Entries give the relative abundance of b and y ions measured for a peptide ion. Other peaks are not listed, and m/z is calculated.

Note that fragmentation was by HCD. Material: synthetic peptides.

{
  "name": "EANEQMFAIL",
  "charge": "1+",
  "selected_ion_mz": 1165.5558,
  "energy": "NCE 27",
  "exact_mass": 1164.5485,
  "data": [[315.130, 28, "b3"], [444.173, 14, "b4"], [572.231, 49, "b5"], [703.272, 74, "b6"], [850.340, 32, "b7"], [921.377, 100, "b8"], [1034.461, 32, "b9"]]
}

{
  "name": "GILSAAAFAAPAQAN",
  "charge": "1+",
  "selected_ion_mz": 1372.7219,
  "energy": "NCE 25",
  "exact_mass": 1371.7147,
  "data": [[332.156, 4, "y3"], [403.194, 2, "y4"], [500.246, 100, "y5"], [513.303, 5, "b6"], [571.283, 39, "y6"], [584.340, 13, "b7"], [642.321, 13, "y7"], [731.409, 14, "b8"], [789.389, 10, "y8"], [802.446, 31, "b9"], [860.426, 5, "y9"], [873.483, 43, "b10"], [931.463, 2, "y10"], [970.536, 3, "b11"], [1002.500, 1, "y11"], [1041.573, 2, "b12"], [1169.631, 6, "b13"], [1240.668, 10, "b14"]]
}

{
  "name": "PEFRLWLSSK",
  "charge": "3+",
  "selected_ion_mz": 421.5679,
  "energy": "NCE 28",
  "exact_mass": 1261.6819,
  "data": [[147.113, 26, "y1"], [227.103, 11, "b2"], [234.145, 12, "y2"], [321.177, 9, "y3"], [415.221, 8, "b6++"], [445.266, 7, "y7++"], [471.763, 9, "b7++"], [515.279, 10, "b8++"], [518.801, 70, "y8++"], [583.322, 100, "y9++"], [829.436, 7, "b6"]]
}

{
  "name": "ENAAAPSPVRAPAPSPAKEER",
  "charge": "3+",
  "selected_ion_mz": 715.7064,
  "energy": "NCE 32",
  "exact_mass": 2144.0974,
  "data": [[175.119, 4, "y1"], [244.093, 6, "b2"], [304.162, 1, "y2"], [315.130, 8, "b3"], [365.198, 3, "y6++"], [386.167, 6, "b4"], [457.204, 3, "b5"], [654.855, 1, "y12++"], [704.389, 1, "y13++"], [729.389, 3, "y6"], [752.915, 7, "y14++"], [796.431, 5, "y15++"], [816.421, 1, "y7"], [844.958, 100, "y16++"], [880.476, 27, "y17++"], [913.474, 3, "y8"], [915.995, 16, "y18++"], [951.513, 10, "y19++"], [1064.548, 1, "b11"], [1081.564, 1, "y10"], [1152.601, 1, "y11"]]
}

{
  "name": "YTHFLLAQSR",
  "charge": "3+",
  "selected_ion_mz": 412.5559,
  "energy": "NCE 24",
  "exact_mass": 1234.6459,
  "data": [[175.119, 7, "y1"], [195.608, 2, "y3++"], [231.127, 5, "y4++"], [262.151, 22, "y2"], [287.669, 3, "y5++"], [331.668, 3, "b5++"], [388.211, 1, "b6++"], [390.210, 60, "y3"], [402.177, 13, "b3"], [461.247, 100, "y4"], [486.275, 5, "y8++"], [536.799, 8, "y9++"], [549.246, 21, "b4"], [574.331, 30, "y5"], [662.330, 35, "b5"], [687.415, 3, "y6"], [775.414, 13, "b6"], [834.483, 6, "y7"], [846.451, 3, "b7"]]
}

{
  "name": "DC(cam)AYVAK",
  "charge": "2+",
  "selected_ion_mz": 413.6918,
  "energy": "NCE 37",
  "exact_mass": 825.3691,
  "data": [[147.113, 61, "y1"], [218.150, 100, "y2"], [276.065, 16, "b2"], [317.218, 35, "y3"], [347.102, 14, "b3"], [480.282, 23, "y4"], [551.319, 18, "y5"]]
}

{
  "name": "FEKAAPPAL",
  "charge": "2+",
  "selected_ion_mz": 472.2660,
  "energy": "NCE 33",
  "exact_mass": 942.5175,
  "data": [[132.102, 100, "y1"], [203.139, 6, "y2"], [277.118, 15, "b2"], [300.192, 31, "y3"], [322.674, 85, "b6++"], [371.200, 25, "b7++"], [397.245, 79, "y4"], [405.213, 2, "b3"], [476.250, 14, "b4"], [547.287, 51, "b5"], [644.340, 74, "b6"], [667.414, 11, "y7"], [796.456, 4, "y8"], [812.430, 32, "b8"]]
}

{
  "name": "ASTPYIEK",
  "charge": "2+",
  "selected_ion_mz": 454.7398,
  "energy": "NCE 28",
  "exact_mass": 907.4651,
  "data": [[147.113, 15, "y1"], [159.076, 12, "b2"], [260.124, 1, "b3"], [276.155, 10, "y2"], [276.655, 1, "y4++"], [325.181, 50, "y5++"], [375.705, 21, "y6++"], [389.239, 15, "y3"], [552.303, 19, "y4"], [633.324, 16, "b6"], [649.356, 100, "y5"], [750.403, 20, "y6"], [837.435, 7, "y7"]]
}

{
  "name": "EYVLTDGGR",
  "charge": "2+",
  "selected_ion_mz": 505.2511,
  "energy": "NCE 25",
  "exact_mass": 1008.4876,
  "data": [[175.119, 1, "y1"], [232.140, 1, "y2"], [253.122, 1, "y5++"], [289.162, 16, "y3"], [293.113, 31, "b2"], [309.664, 5, "y6++"], [359.198, 4, "y7++"], [392.182, 14, "b3"], [404.189, 25, "y4"], [440.730, 1, "y8++"], [505.237, 100, "y5"], [606.313, 1, "b5"], [618.321, 78, "y6"], [717.389, 42, "y7"], [880.452, 1, "y8"]]
}

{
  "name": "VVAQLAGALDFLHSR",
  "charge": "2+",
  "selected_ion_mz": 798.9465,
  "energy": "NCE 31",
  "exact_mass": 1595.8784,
  "data": [[175.119, 5, "y1"], [199.144, 41, "b2"], [262.151, 12, "y2"], [270.181, 14, "b3"], [398.240, 19, "b4"], [399.210, 14, "y3"], [444.240, 1, "y7++"], [479.759, 1, "y8++"], [508.270, 2, "y9++"], [511.324, 11, "b5"], [512.294, 8, "y4"], [543.788, 5, "y10++"], [582.361, 4, "b6"], [600.330, 6, "y11++"], [639.382, 2, "b7"], [659.362, 37, "y5"], [664.359, 3, "y12++"], [699.878, 7, "y13++"], [710.420, 3, "b8"], [749.412, 1, "y14++"], [774.389, 21, "y6"], [823.504, 1, "b9"], [887.473, 25, "y7"], [938.531, 1, "b10"], [958.510, 15, "y8"], [1015.532, 85, "y9"], [1086.569, 100, "y10"], [1199.653, 43, "y11"], [1327.712, 8, "y12"], [1335.742, 1, "b13"], [1398.749, 14, "y13"]]
}

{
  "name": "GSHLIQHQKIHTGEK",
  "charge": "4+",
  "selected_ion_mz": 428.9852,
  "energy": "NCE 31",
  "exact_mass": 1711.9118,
  "data": [[145.061, 28, "b2"], [147.113, 50, "y1"], [282.120, 75, "b3"], [333.177, 30, "y3"], [359.865, 36, "y9+++"], [387.206, 24, "b7++"], [395.204, 56, "b4"], [406.735, 20, "y7++"], [427.239, 44, "b11+++"], [434.225, 86, "y4"], [440.246, 48, "y11+++"], [477.940, 63, "y12+++"], [508.288, 33, "b5"], [522.943, 29, "b14+++"], [523.627, 48, "y13+++"], [539.294, 100, "y9++"], [571.283, 41, "y5"], [659.865, 34, "y11++"], [684.367, 23, "y6"]]
}

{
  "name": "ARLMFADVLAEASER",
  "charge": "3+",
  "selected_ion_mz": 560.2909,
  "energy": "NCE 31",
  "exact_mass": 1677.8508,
  "data": [[175.119, 9, "y1"], [196.100, 1, "y3++"], [228.146, 1, "b2"], [231.619, 1, "y4++"], [296.140, 1, "y5++"], [304.162, 3, "y2"], [310.173, 1, "b5++"], [331.659, 2, "y6++"], [341.230, 1, "b3"], [345.691, 3, "b6++"], [388.201, 3, "y7++"], [391.194, 18, "y3"], [403.205, 10, "b7++"], [437.735, 1, "y8++"], [452.739, 10, "b8++"], [462.231, 43, "y4"], [472.270, 6, "b4"], [509.281, 3, "b9++"], [544.800, 1, "b10++"], [591.273, 59, "y5"], [619.338, 7, "b5"], [662.310, 100, "y6"], [690.376, 6, "b6"], [775.394, 34, "y7"], [805.403, 88, "b7"], [874.463, 2, "y8"], [904.471, 61, "b8"], [1017.555, 9, "b9"], [1088.592, 3, "b10"], [1217.635, 1, "b11"]]
}

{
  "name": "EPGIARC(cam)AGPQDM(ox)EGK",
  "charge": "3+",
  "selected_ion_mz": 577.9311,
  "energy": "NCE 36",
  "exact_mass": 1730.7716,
  "data": [[147.113, 19, "y1"], [204.134, 66, "y2"], [333.177, 19, "y3"], [410.679, 53, "y7++"], [439.190, 2, "y8++"], [480.212, 34, "y4"], [595.239, 49, "y5"], [632.774, 20, "y11++"], [668.293, 100, "y12++"], [723.298, 27, "y6"], [724.835, 3, "y13++"], [753.345, 49, "y14++"], [784.377, 2, "b7"], [820.351, 44, "y7"], [877.372, 31, "y8"], [912.436, 3, "b9"], [948.409, 3, "y9"], [1108.440, 3, "y10"]]
}

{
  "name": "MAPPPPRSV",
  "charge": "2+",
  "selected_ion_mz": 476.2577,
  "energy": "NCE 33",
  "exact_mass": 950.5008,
  "data": [[203.085, 11, "b2"], [278.166, 27, "y5++"], [300.138, 2, "b3"], [326.692, 100, "y6++"], [375.219, 94, "y7++"], [458.272, 13, "y4"], [555.325, 76, "y5"], [652.378, 95, "y6"], [749.430, 36, "y7"], [820.468, 4, "y8"]]
}